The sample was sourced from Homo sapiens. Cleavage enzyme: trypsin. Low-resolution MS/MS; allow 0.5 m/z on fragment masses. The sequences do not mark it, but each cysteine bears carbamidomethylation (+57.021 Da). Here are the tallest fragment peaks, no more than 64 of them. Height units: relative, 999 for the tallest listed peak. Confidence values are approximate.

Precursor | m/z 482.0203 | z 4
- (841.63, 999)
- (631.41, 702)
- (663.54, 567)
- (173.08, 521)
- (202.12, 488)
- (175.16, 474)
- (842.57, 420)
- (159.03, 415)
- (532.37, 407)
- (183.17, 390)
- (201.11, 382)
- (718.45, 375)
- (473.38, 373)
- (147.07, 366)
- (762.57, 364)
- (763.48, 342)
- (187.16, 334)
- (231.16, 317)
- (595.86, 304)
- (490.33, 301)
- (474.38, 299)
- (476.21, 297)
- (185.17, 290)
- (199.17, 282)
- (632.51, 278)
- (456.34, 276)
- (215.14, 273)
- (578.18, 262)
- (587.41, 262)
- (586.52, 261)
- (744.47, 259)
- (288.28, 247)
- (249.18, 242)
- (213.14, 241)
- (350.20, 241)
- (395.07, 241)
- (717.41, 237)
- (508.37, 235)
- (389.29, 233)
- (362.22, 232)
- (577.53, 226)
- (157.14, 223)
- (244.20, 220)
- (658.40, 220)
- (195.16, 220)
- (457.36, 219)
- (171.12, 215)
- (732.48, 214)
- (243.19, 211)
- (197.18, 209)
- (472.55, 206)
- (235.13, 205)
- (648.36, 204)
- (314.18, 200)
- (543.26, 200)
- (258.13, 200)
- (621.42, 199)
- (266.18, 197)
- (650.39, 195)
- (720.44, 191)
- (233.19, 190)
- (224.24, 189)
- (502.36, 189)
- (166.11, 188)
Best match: KHLEINPDHPIVE(+14.02)TLR
Conf.: fairly high, 90%
Other contenders: n/a
Mods: methylation on E13
Chemical formula: C86H141N25O25
Explained intensity: 33%
Protein: Heat shock protein HSP 90-beta (HSP90AB1, P08238)
Location: 624-639
Neutral mass: 1924.052 Da
Peaks accounted for: y7 = 841.63; y5 = 631.41; y1 = 175.16; y7 M+1 = 842.57; y4 = 532.37; y12(3+) = 473.38; y10(2+) = 595.86; y5 M+1 = 632.51; y6 = 744.47; y2 = 288.28; b2-17 = 249.18; b6-18 = 717.41; b4 = 508.37; y3 = 389.29; b3-17 or b9(3+) = 362.22; y1-18 = 157.14; b5 = 621.42; b2 = 266.18